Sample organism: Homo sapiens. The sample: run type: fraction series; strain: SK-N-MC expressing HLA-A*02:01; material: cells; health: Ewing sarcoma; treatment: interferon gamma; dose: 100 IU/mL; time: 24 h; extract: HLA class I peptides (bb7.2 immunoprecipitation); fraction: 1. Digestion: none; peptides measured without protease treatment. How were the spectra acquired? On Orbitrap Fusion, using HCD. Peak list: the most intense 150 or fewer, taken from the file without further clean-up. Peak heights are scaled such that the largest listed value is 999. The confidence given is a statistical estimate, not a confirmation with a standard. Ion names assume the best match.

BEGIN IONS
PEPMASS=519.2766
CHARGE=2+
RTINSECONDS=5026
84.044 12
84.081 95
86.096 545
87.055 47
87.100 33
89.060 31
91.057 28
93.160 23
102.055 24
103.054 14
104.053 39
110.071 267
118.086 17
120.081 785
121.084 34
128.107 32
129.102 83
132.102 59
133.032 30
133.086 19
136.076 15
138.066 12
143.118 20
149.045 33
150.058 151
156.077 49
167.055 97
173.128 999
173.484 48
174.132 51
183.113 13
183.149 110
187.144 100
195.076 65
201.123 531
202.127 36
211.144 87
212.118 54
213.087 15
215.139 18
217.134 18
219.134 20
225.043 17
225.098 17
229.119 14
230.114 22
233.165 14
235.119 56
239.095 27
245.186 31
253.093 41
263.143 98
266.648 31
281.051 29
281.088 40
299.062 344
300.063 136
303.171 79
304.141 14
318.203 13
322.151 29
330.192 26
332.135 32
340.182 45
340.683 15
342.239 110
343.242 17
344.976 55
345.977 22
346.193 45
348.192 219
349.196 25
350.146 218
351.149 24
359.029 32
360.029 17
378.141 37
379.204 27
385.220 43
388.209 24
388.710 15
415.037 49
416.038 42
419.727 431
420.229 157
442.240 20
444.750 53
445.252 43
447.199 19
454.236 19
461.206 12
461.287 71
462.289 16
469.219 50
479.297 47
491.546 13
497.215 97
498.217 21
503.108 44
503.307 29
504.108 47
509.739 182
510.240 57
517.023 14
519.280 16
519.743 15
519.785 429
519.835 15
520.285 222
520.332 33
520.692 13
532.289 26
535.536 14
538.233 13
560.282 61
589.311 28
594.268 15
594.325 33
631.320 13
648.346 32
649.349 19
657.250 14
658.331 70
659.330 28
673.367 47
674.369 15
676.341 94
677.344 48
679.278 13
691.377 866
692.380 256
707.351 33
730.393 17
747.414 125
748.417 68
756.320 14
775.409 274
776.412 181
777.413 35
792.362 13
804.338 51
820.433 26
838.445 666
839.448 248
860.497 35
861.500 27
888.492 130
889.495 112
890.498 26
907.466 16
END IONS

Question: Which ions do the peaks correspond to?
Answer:
150.058	y1
263.143	y2
385.220	b3
442.240	b4
589.311	b5
676.341	b6
775.409	b7
388.209	b7++
888.492	b8
444.750	b8++
658.331	b6-H2O
379.204	b7-H2O++
648.346	a6
747.414	a7
860.497	a8
519.280	precursor++
86.096	immonium L/I
104.053	immonium M
120.081	immonium F
87.100	immonium L/I isotope
121.084	immonium F isotope
388.710	b7++ isotope
445.252	b8++ isotope
649.349	a6 isotope
659.330	b6-H2O isotope
677.344	b6 isotope
748.417	a7 isotope
776.412	b7 isotope
777.413	b7 2nd isotope
861.500	a8 isotope
889.495	b8 isotope
890.498	b8 2nd isotope

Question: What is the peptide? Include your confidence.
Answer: RLDGFSVLM - very high
Likely co-fragmented peptide: SLFPDHPLL (2+), giving y1 132.102, b2 201.123, y2 245.186, y3 342.239, b3 348.192, y4 479.297, y5 594.325, y6 691.377, y7 838.445, b8 907.466